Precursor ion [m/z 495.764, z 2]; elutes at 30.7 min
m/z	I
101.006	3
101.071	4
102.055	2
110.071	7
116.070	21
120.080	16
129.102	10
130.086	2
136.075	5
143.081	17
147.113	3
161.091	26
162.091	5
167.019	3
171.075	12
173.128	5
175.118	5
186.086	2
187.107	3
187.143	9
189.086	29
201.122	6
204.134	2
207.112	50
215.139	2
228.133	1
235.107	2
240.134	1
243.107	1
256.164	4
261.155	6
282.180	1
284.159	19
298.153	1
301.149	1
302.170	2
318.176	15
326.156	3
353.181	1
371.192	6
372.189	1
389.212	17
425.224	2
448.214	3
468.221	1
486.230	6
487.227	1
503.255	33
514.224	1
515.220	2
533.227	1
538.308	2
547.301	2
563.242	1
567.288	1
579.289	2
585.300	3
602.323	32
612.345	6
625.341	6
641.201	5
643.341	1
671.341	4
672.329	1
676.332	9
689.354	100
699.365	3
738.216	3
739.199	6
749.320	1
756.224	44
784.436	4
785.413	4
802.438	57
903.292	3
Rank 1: STLSVNAGGGK
Match confidence: 99%
Modifications: none
Formula: C40H71N13O16
Calculated mass: 989.5142 Da
Explained intensity: 57%
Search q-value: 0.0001
Organism: Vibrio cholerae
Measured neutral mass: 989.513 Da
Stretches of unproven order: S1-T2, S4-V5
Peaks accounted for: 129.102 -> y1-H2O, 130.086 -> y1-NH3, 147.113 -> y1, 161.091 -> a2, 171.075 -> b2-H2O, 173.128 -> int(LS-CO), 186.086 -> int(NA), 187.107 -> y2-NH3, 187.143 -> int(TL-CO), 189.086 -> b2, 201.122 -> int(LS), 204.134 -> y2, 215.139 -> int(TL), 243.107 -> int(NAG), 261.155 -> y3, 284.159 -> b3-H2O, 301.149 -> y4-NH3, 302.170 -> b3, 318.176 -> y4, 371.192 -> b4-H2O, 372.189 -> y5-NH3, 389.212 -> y5, 486.230 -> y6-NH3, 503.255 -> y6, 585.300 -> y7-NH3, 671.341 -> y8-H2O, 672.329 -> y8-NH3, 689.354 -> y8, 784.436 -> y9-H2O, 785.413 -> y9-NH3, 802.438 -> y9

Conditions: Biological source: Vibrio cholerae O1 biovar El Tor str. N16961. Sample details: material: cell lysate immunoprecipitate; genotype: wild type with SPA-tagged vcdP over-expression plasmid; treatment: anti-FLAG pull-down; medium: LB; time: mid-log phase. The peptides come from proteins digested with trypsin. The peptide ions were fragmented by HCD; the mass spectrometer was Q Exactive Plus.